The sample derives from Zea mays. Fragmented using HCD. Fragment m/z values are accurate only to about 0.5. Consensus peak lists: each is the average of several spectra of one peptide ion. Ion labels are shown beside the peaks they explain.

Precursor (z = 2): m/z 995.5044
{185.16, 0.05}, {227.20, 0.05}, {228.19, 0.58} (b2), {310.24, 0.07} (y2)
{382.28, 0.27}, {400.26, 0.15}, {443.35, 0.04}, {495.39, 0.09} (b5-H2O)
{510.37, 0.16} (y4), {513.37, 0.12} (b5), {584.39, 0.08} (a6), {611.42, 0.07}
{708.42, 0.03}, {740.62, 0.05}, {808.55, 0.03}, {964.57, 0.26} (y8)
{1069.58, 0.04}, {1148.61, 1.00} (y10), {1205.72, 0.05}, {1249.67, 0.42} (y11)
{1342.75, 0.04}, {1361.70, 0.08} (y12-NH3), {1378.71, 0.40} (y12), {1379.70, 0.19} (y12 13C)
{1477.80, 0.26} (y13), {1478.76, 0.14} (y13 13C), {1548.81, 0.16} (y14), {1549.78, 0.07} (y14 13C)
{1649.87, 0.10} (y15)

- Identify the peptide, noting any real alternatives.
  #1 INITAVETPSPDEIEAYK	firm